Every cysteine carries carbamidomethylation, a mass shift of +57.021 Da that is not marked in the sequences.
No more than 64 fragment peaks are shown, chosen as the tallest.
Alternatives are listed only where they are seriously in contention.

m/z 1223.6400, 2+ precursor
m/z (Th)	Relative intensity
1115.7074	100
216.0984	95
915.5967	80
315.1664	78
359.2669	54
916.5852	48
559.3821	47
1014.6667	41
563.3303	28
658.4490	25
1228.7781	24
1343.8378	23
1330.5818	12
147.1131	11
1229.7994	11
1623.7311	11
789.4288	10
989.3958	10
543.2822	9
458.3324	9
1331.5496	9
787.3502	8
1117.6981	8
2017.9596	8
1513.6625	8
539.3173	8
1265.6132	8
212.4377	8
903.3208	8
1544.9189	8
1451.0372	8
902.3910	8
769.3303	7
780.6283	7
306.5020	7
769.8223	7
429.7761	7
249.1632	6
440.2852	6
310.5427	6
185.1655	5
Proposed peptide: SQVLDDEDSNNITVGSLVTVLVK selected as M+1
Conf.: 50%
Next best: SQVLDDEDSNN(deam)ITVGSLVTVLVK (35%)
Deamidation and a 13C precursor both add about 1 Da.
Protein match: Translocation protein SEC63 homolog (SEC63, Q9UGP8)
Position in protein: 451-473
Measured neutral mass: 2445.265 Da (M+1 peak)
Fragment matches, taking the likeliest candidate: y1 147.1131, b2 216.0984, b3 315.1664, y3 359.2669, y4 458.3324, b5 543.2822, y5 559.3821, y6 658.4490, b7-H2O 769.3303, b7 787.3502, b8 902.3910, y9 915.5967, b9 989.3958, y10 1014.6667, y11 1115.7074, y12 1228.7781, b12 1330.5818, b14-NH3 1513.6625

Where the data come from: The origin of the sample is Homo sapiens. Sample conditions: material: cell line. The peptides come from proteins digested with trypsin. The fragments were produced by HCD.